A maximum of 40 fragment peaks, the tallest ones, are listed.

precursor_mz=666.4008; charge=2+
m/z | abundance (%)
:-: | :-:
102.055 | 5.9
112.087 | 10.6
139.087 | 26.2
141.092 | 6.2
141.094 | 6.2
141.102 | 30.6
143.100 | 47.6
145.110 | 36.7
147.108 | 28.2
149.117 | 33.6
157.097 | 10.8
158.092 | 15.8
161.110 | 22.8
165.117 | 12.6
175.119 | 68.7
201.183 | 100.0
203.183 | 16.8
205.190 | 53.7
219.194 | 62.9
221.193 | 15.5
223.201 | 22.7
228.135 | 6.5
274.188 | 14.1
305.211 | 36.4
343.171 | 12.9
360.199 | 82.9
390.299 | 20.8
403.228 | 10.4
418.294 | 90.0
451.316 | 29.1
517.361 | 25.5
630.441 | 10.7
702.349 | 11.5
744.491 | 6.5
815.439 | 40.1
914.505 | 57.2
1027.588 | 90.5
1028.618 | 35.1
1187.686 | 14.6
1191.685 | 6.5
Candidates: {"(+304.21)-LVLNIDNAR": "99%"}
PTMs: an iTRAQ 8-plex tag on the N-terminus
Bonds covered: 6 of 8
Species: Acanthochromis polyacanthus
Neutral mass: 1330.787 Da
Order taken from the database: I5-D6, N7-A8
Annotated peaks: [(112.087, "imm. R-NH3"), (158.092, "y1-NH3"), (175.119, "y1"), (305.211, "intact tag"), (343.171, "y3-NH3"), (360.199, "y3"), (390.299, "a1"), (418.294, "b1"), (517.361, "b2"), (630.441, "b3"), (702.349, "y6"), (744.491, "b4"), (815.439, "y7"), (914.505, "y8")]

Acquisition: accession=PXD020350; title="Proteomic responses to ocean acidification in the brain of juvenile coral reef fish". The sample originates from Acanthochromis polyacanthus. Conditions of this sample: material: whole brain; time: juvenile, 5 weeks old; extract: protein, tryptic peptides, SCX fractionated; mixed channels: control and elevated CO2 (short-term, long-term, inter-generational) for sensitive and tolerant parental phenotypes. Cleaved with trypsin. What were the spectra measured on? Q Exactive HF.